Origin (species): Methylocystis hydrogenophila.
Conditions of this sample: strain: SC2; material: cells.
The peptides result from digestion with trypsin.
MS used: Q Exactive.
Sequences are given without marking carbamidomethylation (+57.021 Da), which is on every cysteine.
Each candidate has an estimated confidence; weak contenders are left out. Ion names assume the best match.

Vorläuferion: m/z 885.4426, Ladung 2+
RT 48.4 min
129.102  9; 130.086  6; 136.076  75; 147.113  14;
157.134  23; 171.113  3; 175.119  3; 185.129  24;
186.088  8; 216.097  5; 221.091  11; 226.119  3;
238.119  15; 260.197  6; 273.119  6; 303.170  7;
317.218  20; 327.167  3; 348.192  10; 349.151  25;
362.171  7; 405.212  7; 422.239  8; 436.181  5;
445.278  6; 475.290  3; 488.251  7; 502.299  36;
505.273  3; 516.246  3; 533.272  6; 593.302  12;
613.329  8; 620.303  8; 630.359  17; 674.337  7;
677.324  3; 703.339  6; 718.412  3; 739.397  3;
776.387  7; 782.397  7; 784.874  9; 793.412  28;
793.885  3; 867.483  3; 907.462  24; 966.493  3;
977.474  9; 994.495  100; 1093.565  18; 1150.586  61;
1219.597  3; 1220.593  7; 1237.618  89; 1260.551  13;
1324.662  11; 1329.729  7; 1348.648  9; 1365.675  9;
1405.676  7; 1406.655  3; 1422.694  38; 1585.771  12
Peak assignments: [(147.11, "y(1)"), (260.20, "y(2)"), (317.22, "y(3)"), (445.28, "y(4)"), (502.30, "y(5)"), (630.36, "y(6)"), (793.41, "y(7)"), (907.46, "y(8)"), (994.50, "y(9)"), (1093.57, "y(10)"), (1150.59, "y(11)"), (1237.62, "y(12)"), (1365.68, "y(13)"), (1422.69, "y(14)"), (1585.77, "y(15)"), (185.13, "b(2)"), (348.19, "b(3)"), (405.21, "b(4)"), (533.27, "b(5)"), (620.30, "b(6)"), (677.32, "b(7)"), (776.39, "b(8)"), (977.47, "b(10)"), (129.10, "y(1)-H2O"), (130.09, "y(1)-NH3"), (613.33, "y(6)-NH3"), (1219.60, "y(12)-H2O"), (1220.59, "y(12)-NH3"), (1348.65, "y(13)-NH3"), (674.34, "y(13)-H2O++"), (1405.68, "y(14)-NH3"), (703.34, "y(14)-NH3++"), (784.87, "y(15)-NH3++"), (516.25, "b(5)-NH3"), (157.13, "a(2)"), (505.27, "a(5)"), (171.11, "internal-GL"), (186.09, "internal-GQ"), (216.10, "internal-QS"), (221.09, "internal-YG"), (273.12, "internal-GQS"), (349.15, "internal-YGQ"), (436.18, "internal-YGQS"), (136.08, "immonium Y")]
Top candidate: ALYGQSGVSNYQGQGLK
Assignment confidence: 99%
Competing matches: n/a
Mods: none; Monoisotopic mass: 1768.8744 Da; Mass error: -2.1 ppm; Matched intensity: 87%; Cleavages seen: 15 of 16; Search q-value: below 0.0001; Residues whose order the peaks leave open: A1-L2